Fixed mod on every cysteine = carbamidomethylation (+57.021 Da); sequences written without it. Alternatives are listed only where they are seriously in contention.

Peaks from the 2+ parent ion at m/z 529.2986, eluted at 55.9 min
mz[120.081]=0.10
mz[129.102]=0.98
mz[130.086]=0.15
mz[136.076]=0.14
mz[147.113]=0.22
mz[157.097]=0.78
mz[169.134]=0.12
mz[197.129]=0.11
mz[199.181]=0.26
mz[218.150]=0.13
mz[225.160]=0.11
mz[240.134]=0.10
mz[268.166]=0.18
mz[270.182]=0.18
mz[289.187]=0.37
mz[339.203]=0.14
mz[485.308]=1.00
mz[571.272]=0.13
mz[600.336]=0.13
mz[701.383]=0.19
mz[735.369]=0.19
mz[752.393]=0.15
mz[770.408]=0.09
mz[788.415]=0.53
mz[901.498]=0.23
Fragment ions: 129.102 is a1; 130.086 is y1-NH3; 147.113 is y1; 157.097 is b1; 169.134 is int PV-CO; 197.129 is int PV; 218.150 is y2; 268.166 is int PVA; 270.182 is b2; 289.187 is y3; 339.203 is b3-H2O; 485.308 is y5; 600.336 is y6; 701.383 is y7; 770.408 is y8-H2O; 788.415 is y8; 901.498 is y9
Putative peptide: (carb)-LLSTDPVAAK, 0.99
Elemental formula: C46H80N12O16
Theoretical neutral mass: 1056.5815 Da
Share of listed intensity explained: 83%
Cleavages seen: 8 of 9
Observed mass: 1056.583 Da
Residues the ladder does not order: P6-V7

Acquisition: Sample source (organism): Homo sapiens. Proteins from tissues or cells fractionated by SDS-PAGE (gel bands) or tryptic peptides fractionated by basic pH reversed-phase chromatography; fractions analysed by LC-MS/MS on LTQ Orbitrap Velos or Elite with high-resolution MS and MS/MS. Sample details: clinical group: histologically normal; time: adult; material: CD4+ T cells; extract: basic reversed-phase peptide fractionation; method: basic reversed-phase fractionation, LTQ Orbitrap Elite; fraction: 07. The peptides result from digestion with trypsin. Fragmentation technique: HCD.